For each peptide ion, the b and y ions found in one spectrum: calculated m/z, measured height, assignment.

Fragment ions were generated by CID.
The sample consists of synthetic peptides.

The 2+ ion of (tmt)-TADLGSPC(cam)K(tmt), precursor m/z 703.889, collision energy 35
m/z:331.218 rel_int:9 id:b1
m/z:376.276 rel_int:16 id:y1
m/z:402.255 rel_int:11 id:b2
m/z:445.752 rel_int:2 id:y6 2+
m/z:503.265 rel_int:1 id:y7 2+
m/z:517.282 rel_int:100 id:b3
m/z:536.306 rel_int:4 id:y2
m/z:538.784 rel_int:2 id:y8 2+
m/z:630.366 rel_int:20 id:b4
m/z:633.359 rel_int:52 id:y3
m/z:687.387 rel_int:23 id:b5
m/z:720.391 rel_int:14 id:y4
m/z:774.419 rel_int:26 id:b6
m/z:777.413 rel_int:34 id:y5
m/z:871.472 rel_int:2 id:b7
m/z:890.497 rel_int:85 id:y6
m/z:1005.524 rel_int:14 id:y7
m/z:1031.503 rel_int:6 id:b8
m/z:1076.561 rel_int:12 id:y8

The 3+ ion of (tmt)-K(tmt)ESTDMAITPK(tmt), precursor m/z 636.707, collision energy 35
m/z:237.168 rel_int:2 id:y2 2+
m/z:287.692 rel_int:2 id:y3 2+
m/z:358.739 rel_int:4 id:b2 2+
m/z:376.276 rel_int:15 id:y1
m/z:402.255 rel_int:2 id:b3 2+
m/z:452.779 rel_int:2 id:b4 2+
m/z:473.328 rel_int:58 id:y2
m/z:510.292 rel_int:100 id:b5 2+
m/z:574.376 rel_int:25 id:y3
m/z:575.813 rel_int:29 id:b6 2+
m/z:587.428 rel_int:1 id:b1
m/z:596.826 rel_int:1 id:y9 2+
m/z:611.331 rel_int:89 id:b7 2+
m/z:667.873 rel_int:37 id:b8 2+
m/z:687.460 rel_int:14 id:y4
m/z:718.397 rel_int:24 id:b9 2+
m/z:758.497 rel_int:7 id:y5
m/z:766.923 rel_int:1 id:b10 2+
m/z:889.538 rel_int:18 id:y6
m/z:1004.565 rel_int:1 id:y7
m/z:1019.577 rel_int:1 id:b5
m/z:1221.655 rel_int:2 id:b7
m/z:1334.739 rel_int:1 id:b8
m/z:1435.787 rel_int:1 id:b9

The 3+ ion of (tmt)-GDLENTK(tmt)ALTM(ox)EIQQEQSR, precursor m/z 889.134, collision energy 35
m/z:644.345 rel_int:67 id:b4
m/z:700.911 rel_int:100 id:b9 2+
m/z:751.435 rel_int:33 id:b10 2+
m/z:946.016 rel_int:33 id:b13 2+
m/z:1010.045 rel_int:33 id:b14 2+
m/z:1132.591 rel_int:67 id:y17 2+
m/z:1246.141 rel_int:33 id:b18 2+